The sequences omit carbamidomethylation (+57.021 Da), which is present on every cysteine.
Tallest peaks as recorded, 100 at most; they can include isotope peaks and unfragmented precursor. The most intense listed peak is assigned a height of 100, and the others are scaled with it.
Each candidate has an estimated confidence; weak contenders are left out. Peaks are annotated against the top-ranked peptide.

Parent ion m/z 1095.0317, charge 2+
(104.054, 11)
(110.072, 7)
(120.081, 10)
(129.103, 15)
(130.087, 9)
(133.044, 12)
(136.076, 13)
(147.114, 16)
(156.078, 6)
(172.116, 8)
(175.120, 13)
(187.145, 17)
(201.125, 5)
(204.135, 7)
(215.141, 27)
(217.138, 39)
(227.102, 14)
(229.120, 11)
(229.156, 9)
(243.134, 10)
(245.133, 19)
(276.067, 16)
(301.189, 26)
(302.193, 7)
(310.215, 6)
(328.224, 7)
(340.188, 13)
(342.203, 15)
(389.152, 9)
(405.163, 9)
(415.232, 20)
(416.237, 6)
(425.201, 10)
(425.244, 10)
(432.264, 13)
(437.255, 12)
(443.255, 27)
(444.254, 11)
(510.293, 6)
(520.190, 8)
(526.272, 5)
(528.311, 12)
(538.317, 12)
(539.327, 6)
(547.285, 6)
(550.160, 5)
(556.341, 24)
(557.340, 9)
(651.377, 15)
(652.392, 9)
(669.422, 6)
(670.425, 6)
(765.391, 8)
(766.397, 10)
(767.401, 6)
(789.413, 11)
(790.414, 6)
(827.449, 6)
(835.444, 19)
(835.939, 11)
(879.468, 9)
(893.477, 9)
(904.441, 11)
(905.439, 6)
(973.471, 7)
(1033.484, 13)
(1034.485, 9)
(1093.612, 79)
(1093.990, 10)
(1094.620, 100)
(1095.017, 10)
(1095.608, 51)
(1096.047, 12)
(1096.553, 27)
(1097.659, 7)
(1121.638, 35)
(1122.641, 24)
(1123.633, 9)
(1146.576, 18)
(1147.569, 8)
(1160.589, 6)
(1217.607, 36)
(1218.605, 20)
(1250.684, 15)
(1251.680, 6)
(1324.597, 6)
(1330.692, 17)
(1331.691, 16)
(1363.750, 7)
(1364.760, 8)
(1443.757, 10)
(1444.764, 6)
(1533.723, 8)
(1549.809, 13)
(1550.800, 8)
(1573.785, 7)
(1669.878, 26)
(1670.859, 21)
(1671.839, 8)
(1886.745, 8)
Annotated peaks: M immonium = 104.054; C(cam) immonium = 133.044; y1 = 175.120; a2 = 217.138; b2 = 245.133; internal PEL = 340.188; internal ICD = 389.152; b3 = 405.163; y3-NH3 = 415.232; y3-NH3 13C = 416.237; y3 = 432.264; b4 = 520.190; y4 = 547.285; y6 = 789.413; y6 13C = 790.414; y14 2+ = 835.444; y14 2+ 13C = 835.939; y7 = 904.441; y7 13C = 905.439; y8 = 1033.484; y8 13C = 1034.485; y9 = 1146.576; y10 = 1217.607; y10 13C = 1218.605; y11 = 1330.692; y11 13C = 1331.691; y12 = 1443.757; y12 13C = 1444.764; y14 = 1669.878
Proposed sequence: MICDPELLALEDLEDKER
How sure: 99%
Chemical formula: C92H153N23O34S2 | Precursor mass error: +4.4 ppm | Explained intensity: 29% | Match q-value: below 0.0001 | From protein: Amino acid permease/ SLC12A domain-containing protein (GNP2, A0A1D8PU37) | Position in protein: 538-555 | Precursor neutral mass: 2188.049 Da | Order taken from the database: M1-I2, P5-E6, L13-E14, K16-E17

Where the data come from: The origin of the sample is Candida albicans. Experimental condition: material: isolated mitochondria; extract: FASP trypsin digest. Digestion enzyme: trypsin. Instrument: LTQ Orbitrap Elite; fragmentation: HCD.